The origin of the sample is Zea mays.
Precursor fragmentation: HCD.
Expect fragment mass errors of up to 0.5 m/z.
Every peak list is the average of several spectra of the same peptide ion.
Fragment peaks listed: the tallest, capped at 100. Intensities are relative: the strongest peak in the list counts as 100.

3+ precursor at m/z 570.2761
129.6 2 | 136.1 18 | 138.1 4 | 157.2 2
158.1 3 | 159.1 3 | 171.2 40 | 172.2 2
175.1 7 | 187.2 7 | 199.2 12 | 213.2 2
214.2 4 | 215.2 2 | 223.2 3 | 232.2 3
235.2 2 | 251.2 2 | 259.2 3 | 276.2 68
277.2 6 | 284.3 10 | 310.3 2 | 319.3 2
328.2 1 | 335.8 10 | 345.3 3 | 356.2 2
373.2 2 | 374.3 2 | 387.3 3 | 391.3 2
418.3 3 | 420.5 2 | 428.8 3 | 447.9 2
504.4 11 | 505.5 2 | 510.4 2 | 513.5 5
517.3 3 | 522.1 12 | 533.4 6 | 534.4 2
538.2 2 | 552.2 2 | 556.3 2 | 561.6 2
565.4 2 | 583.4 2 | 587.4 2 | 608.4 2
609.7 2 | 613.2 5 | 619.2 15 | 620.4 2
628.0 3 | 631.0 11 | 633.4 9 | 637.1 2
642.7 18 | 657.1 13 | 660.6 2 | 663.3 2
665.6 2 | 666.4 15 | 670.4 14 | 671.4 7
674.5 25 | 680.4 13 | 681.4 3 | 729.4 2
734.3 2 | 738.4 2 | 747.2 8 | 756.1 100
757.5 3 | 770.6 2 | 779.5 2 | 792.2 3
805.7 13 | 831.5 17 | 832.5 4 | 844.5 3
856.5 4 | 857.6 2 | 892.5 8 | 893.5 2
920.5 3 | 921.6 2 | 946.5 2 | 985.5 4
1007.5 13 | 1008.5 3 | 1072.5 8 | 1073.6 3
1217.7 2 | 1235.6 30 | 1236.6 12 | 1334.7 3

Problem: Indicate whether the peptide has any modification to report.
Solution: No modifications to list.

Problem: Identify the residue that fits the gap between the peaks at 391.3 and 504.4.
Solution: The spacing comes out at 113.1. That corresponds to leucine or isoleucine (L/I), residue mass 113.1.

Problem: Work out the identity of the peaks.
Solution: 175.1 [y1], 276.2 [y2], 391.3 [y3], 504.4 [y4], 619.2 [y5], 831.5 [y7], 587.4 [y10²⁺], 631.0 [y11²⁺], 674.5 [y12²⁺], 756.1 [y13²⁺], 805.7 [y14²⁺], 199.2 [b2], 158.1 [y1-NH3], 259.2 [y2-NH3], 1072.5 [b10-H2O], 171.2 [a2], 747.2 [y13-H2O²⁺ or y13-NH3²⁺], 136.1 [imm(Y)], 505.5 [y4+i], 832.5 [y7+i], 1073.6 [b10-H2O+i]

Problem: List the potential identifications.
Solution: VVYSSARDPDDLDTR 99%

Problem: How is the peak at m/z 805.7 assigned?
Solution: The ion at m/z 805.7 is y14²⁺, corresponding to the last 14 residues (VYSSARDPDDLDTR), charge 2+.

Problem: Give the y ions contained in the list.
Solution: y1, y2, y3, y4, y5, y7, y10, y11, y12, y13 and y14.

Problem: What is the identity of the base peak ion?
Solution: It is y13²⁺ at m/z 756.1: the last 13 residues (YSSARDPDDLDTR), charge 2+.